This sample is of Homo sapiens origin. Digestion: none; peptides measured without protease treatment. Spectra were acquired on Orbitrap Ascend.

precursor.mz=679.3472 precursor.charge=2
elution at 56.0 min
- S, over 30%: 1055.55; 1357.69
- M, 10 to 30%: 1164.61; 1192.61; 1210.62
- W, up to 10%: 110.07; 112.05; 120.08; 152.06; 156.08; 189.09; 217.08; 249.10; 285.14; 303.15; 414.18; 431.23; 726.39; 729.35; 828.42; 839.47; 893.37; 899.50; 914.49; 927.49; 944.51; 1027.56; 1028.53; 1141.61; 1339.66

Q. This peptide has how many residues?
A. Peptide length = 11 residues.

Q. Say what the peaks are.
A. 303.15 is y(2) +HF, 914.49 is y(7), 1028.53 is y(8) +N, 1141.61 is y(9) +I, 217.08 is b(2) +SE, 729.35 is b(6), 828.42 is b(7) +V, 927.49 is b(8) +V, 1055.55 is b(9) +Q, 1192.61 is b(10) +H, 285.14 is y(2)-18, 414.18 is y(3)-17, 189.09 is a(2), 899.50 is a(8), 1027.56 is a(9), 1164.61 is a(10), 1357.69 is precursor, 110.07 is H immonium, 120.08 is F immonium

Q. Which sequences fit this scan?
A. SEINERVVQHF
Assignment confidence: confident, 99%

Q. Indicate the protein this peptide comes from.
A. Inositol 1,4,5-trisphosphate-gated calcium channel ITPR1 (ITPR1, Q14643), residues 1295 to 1305.